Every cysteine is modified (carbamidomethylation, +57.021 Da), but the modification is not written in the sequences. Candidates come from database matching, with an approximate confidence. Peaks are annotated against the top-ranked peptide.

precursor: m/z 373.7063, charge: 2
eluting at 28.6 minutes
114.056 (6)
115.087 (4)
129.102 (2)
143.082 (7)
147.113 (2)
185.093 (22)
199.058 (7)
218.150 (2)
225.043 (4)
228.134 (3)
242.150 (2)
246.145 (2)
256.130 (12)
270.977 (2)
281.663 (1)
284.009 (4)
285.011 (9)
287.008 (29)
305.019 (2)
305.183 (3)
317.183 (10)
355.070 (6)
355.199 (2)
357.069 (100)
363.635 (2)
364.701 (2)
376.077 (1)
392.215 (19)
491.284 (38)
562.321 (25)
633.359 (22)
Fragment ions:
  147.113 y_1 +K
  218.150 y_2 +A
  305.183 y_3 +S
  392.215 y_4 +S
  491.284 y_5 +V
  246.145 y_5²⁺
  562.321 y_6 +A
  281.663 y_6²⁺
  633.359 y_7 +A
  317.183 y_7²⁺
  114.056 b_1 +[+42.0106]-A
  185.093 b_2 +A
  256.130 b_3 +A
  355.199 b_4 +V
  129.102 y_1-H2O
  228.134 a_3
  364.701 precursor-H2O²⁺
  115.087 int. AA-CO
  143.082 int. AA
  242.150 int. AAV
Sequence: [+42.0106]-AAAVSSAK - 0.99
Modifications: acetylation on the N-terminus
Calculated mass: 745.3970 Da
Bonds covered: 7 of 7
Protein: 5-formyltetrahydrofolate cyclo-ligase (MTHFS, P49914)
Location: 3-10
Species: Homo sapiens
Observed mass: 745.398 Da
Stretches of unproven order: none

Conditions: Source species: Homo sapiens. The peptide ions were fragmented by HCD.